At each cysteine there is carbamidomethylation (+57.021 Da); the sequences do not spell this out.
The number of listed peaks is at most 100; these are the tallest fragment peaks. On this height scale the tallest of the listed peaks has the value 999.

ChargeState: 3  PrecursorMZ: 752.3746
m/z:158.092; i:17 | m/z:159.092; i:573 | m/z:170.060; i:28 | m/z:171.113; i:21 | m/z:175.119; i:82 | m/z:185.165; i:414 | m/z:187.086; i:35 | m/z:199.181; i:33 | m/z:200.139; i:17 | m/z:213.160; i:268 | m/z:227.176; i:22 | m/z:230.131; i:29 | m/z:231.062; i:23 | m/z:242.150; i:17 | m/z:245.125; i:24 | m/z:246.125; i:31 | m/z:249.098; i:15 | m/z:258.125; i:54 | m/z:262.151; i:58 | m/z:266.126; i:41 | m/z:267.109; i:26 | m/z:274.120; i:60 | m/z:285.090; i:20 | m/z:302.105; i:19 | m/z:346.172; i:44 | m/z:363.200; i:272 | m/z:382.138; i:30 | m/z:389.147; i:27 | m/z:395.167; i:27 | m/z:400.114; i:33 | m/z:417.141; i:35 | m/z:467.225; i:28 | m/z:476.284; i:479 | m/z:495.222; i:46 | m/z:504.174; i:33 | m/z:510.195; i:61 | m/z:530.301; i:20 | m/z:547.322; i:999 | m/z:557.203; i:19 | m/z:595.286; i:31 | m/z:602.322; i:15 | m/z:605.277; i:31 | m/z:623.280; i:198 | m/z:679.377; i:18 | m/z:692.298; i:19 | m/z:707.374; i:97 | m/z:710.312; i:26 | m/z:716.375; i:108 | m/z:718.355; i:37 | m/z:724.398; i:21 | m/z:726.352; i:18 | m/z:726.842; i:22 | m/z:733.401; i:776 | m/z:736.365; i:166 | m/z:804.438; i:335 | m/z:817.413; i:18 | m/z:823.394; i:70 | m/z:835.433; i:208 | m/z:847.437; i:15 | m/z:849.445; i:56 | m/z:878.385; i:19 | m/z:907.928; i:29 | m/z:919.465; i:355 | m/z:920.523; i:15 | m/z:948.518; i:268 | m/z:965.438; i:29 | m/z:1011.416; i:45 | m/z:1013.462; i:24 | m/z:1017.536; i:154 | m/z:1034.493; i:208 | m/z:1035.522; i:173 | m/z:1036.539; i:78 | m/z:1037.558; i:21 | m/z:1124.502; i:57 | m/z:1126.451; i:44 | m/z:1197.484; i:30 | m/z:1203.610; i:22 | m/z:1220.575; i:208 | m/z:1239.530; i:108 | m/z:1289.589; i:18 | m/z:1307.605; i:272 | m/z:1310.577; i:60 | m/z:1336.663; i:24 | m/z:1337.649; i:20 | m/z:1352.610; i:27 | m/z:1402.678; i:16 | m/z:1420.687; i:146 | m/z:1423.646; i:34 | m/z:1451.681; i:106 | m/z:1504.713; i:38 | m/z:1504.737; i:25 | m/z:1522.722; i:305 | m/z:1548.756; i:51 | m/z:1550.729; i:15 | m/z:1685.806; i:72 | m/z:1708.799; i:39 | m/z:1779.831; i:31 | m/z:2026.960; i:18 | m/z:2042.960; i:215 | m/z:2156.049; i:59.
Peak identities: 547.322 y5+ | 733.401 y6+ | 159.092 W immonium | 476.284 y4+ | 185.165 a2+ | 919.465 y8+ | 804.438 y7+ | 1522.722 b13+ | 1307.605 y11+ | 363.200 y3+ | 948.518 b8+ | 213.160 b2+ | 2042.960 y17+ | 1220.575 y10+ | 1034.493 y9+ | 835.433 b7+ | 1017.536 b9-H2O+ | 1420.687 y12+ | 716.375 y6-NH3+ | 1451.681 b12+ | 707.374 b6+ | 175.119 y1+ | 1685.806 y14+ | 510.195 internal DEHQ | 274.120 internal SW | 2156.049 y18+ | 262.151 y2+ | 258.125 internal AW | 1548.756 y13+ | 495.222 internal IDEH | 346.172 y3-NH3+ | 266.126 internal HQ | 1708.799 b14+ | 1504.713 b13-H2O+ | 417.141 internal WDD | 504.174 internal SWDD | 199.181 internal LI-CO | 246.125 internal SW-CO | 1779.831 b15+ | 382.138 internal DEH | 907.928 y15++ | 230.131 y4-NH3++ | 965.438 y16++ | 395.167 internal EHQ | 389.147 internal SWD | 267.109 internal EH | 1336.663 b11+ | 245.125 y2-NH3+ | 1013.462 y17-NH3++ | 231.062 internal DD | 227.176 internal LI | 1203.610 b10-H2O+ | 679.377 a6+ | 726.352 b12++ | 1289.589 y11-H2O+ | 158.092 y1-NH3+ | 242.150 internal QL | 1402.678 y12-H2O+ | 249.098 internal EH-H2O | 920.523 a8+
Top candidate: VLIDEHQLSWDDAWAITSR, 99%
Formula: C101H151N27O32
Theoretical neutral mass: 2254.1018 Da
Precursor error: +0.1 ppm

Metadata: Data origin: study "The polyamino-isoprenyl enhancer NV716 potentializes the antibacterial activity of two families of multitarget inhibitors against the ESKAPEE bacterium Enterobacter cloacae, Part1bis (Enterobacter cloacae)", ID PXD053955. The sample was sourced from Enterobacter cloacae. The sample: strain: ATCC 23355; material: cell lysate; extract: streptavidin enrichment of click-labelled proteins. Digestion protease: trypsin. Measurements were performed with Q Exactive Plus as the instrument. Peaks come from MaxQuant's processed lists, in which most multiply charged fragments are given as 1+.